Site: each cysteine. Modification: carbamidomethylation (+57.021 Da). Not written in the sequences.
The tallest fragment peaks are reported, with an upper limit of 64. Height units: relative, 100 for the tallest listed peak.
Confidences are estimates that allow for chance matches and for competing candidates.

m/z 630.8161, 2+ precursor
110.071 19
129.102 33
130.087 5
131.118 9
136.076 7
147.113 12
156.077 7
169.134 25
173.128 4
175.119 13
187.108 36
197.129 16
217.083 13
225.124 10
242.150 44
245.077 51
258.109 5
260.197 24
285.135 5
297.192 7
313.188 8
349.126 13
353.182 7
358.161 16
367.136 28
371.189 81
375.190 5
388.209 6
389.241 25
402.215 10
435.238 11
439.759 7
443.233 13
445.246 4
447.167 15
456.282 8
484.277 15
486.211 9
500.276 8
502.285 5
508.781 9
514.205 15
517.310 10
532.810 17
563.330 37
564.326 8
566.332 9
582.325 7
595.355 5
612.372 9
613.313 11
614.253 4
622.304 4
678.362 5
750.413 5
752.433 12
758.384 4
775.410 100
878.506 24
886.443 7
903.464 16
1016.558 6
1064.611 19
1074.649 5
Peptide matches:
* DELQPDKPYR [0.99]
Formula: C55H85N15O19 | Precursor error: +2.4 ppm | Species: Danio rerio | Neutral mass: 1259.618 Da | Order taken from the database: D1-E2, P8-Y9
Assigned peaks:
* 175.119 = y1
* 435.238 = y3
* 563.330 = y4
* 678.362 = y5
* 775.410 = y6
* 388.209 = y6^2+
* 903.464 = y7
* 1016.558 = y8
* 508.781 = y8^2+
* 245.077 = b2
* 358.161 = b3
* 758.384 = y6-NH3
* 886.443 = y7-NH3
* 443.233 = y7-H2O^2+
* 217.083 = a2
* 622.304 = precursor-NH3^2+
* 136.076 = immonium Y

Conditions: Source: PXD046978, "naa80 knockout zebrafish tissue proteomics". Sample origin: Danio rerio. Conditions of this sample: material: gut; genotype: wild type. The protein sample was treated with trypsin for digestion. MS2 spectra: HCD, acquired on Orbitrap Exploris 480.